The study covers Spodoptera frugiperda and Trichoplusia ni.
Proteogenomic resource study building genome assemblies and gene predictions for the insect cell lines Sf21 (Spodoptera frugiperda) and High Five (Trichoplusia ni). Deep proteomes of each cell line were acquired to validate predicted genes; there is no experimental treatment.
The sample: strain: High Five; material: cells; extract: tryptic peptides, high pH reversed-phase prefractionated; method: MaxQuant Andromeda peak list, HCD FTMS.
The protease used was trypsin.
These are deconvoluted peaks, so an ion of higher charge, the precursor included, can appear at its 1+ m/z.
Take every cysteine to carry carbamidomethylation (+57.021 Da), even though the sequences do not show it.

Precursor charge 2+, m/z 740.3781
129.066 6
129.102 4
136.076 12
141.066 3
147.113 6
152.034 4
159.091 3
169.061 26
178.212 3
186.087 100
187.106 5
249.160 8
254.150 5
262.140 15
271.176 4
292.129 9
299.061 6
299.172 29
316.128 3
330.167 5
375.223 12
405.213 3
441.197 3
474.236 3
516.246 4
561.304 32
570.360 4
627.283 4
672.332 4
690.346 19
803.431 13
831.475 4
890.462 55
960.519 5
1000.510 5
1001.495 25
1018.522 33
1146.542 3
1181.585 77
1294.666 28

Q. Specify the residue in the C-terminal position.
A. Lysine (K)

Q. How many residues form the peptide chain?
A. 12 residues long.

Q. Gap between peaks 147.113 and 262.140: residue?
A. The match is aspartate (D): gap 115.027, residue mass 115.027.

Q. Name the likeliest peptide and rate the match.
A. GQIYQSIEWLDK
Confidence in the match: 0.99

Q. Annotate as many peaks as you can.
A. y1-18 129.10 | imm(Y) 136.08 | y1 147.11 | imm(W) 159.09 | b2-17 169.06 | b2 186.09 | y2 262.14 | a3 271.18 | int YQ 292.13 | b3 299.17 | int EW 316.13 | int SIE 330.17 | y3 375.22 | int QIY 405.21 | int SIEW 516.25 | y4 561.30 | y5-18 672.33 | y5 690.35 | y6 803.43 | y7 890.46 | y8-18 1000.51 | y8-17 1001.50 | y8 1018.52 | y9 1181.59 | y10 1294.67

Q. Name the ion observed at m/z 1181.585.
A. Peak m/z 1181.585 -> y9: the last 9 residues (YQSIEWLDK), charge 1+.

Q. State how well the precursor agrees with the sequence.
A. Theoretical m/z 740.3775; mass error +0.7 ppm.

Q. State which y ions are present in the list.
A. y1, y2, y3, y4, y5, y6, y7, y8, y9 and y10.